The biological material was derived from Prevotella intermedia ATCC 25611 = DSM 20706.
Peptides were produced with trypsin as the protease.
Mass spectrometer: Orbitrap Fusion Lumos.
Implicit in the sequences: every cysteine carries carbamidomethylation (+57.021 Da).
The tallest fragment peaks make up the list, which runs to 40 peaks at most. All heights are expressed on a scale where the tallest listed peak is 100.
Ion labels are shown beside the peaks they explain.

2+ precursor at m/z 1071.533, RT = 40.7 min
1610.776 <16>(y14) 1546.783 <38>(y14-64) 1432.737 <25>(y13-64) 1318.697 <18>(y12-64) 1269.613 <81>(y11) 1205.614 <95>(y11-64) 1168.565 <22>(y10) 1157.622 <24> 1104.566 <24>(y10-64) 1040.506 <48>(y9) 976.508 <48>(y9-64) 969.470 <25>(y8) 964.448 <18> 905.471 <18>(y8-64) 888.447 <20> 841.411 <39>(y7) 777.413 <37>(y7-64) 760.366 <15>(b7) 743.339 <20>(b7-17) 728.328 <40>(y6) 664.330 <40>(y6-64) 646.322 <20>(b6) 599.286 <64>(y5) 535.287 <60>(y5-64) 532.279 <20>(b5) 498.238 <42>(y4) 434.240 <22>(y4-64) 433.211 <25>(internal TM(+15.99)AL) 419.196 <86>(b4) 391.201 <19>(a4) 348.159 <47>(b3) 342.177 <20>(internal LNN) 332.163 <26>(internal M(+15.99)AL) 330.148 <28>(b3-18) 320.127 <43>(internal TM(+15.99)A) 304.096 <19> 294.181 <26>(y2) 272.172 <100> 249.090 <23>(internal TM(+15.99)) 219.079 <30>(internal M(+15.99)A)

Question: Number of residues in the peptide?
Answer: The peptide is 19 residues long.

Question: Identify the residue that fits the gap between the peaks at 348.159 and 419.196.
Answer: The separation is 71.037, consistent with alanine (A) at residue mass 71.037.

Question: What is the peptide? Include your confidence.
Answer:
* VTM(+15.99)ALNNITQAQLETGM(+15.99)FK (99%)

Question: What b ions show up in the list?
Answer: b3, b4, b5, b6 and b7.